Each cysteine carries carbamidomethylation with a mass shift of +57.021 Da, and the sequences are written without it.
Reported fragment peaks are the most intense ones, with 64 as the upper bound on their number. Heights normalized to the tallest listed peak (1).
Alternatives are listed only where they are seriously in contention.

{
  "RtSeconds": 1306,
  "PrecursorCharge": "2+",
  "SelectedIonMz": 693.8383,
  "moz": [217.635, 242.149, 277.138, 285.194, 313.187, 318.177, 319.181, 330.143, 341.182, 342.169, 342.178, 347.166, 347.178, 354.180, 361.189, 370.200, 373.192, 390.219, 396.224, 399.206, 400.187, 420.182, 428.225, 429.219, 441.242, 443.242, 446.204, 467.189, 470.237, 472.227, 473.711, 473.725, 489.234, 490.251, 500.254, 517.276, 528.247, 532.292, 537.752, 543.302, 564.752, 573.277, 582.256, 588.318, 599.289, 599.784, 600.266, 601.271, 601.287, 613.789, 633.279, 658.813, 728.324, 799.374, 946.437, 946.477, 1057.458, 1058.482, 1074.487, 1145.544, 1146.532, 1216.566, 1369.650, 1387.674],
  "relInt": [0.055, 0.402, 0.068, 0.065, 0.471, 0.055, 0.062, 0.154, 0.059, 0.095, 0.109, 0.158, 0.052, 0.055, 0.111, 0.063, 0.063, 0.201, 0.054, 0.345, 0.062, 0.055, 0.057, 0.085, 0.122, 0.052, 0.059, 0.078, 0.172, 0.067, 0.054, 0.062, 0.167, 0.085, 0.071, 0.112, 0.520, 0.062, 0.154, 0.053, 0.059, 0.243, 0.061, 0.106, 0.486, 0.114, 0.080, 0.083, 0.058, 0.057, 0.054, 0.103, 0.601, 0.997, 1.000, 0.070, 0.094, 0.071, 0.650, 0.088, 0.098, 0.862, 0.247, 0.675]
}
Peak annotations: y3 +HSR = 399.206, y4 +E = 528.247, y5 +A = 599.289, y6 +E = 728.324, y7 +A = 799.374, y7 2+ = 400.187, y8 +F = 946.437, y8 2+ = 473.725, y9 +Q = 1074.487, y9 2+ = 537.752, y10 +A = 1145.544, y10 2+ = 573.277, y11 +A = 1216.566, b3 +AVA = 242.149, b4 +A = 313.187, b5 +Q = 441.242, b6 +F = 588.318, y5-NH3 = 582.256, y9-NH3 = 1057.458, y10-NH3 2+ = 564.752, y11-H2O 2+ = 599.784, y11-NH3 2+ = 600.266, a4 = 285.194, internal EAEH = 467.189
Candidates:
1. AVAAQFAEAEHSR: 0.99
PTMs: none
Elemental formula: C59H91N19O20
Intensity explained: 65%
Bond coverage: 9 of 12
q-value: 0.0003
Protein match: Magnesium and cobalt efflux protein CorC (corC, A0A0H3C4D4)
Peptide ends: one end was not made by the enzyme
Order taken from the database: A1-V2, H11-R13

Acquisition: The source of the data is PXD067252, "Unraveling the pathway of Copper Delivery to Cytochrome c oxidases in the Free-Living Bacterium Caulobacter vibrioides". Source organism: Caulobacter vibrioides NA1000. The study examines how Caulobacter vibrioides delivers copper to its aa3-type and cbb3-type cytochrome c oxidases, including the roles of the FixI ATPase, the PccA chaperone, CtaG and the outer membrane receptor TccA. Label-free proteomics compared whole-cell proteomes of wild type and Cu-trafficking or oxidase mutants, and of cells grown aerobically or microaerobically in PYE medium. Conditions of this sample: strain: NA1000; material: whole cells. The protease here was trypsin. The mass spectrometer was timsTOF Pro.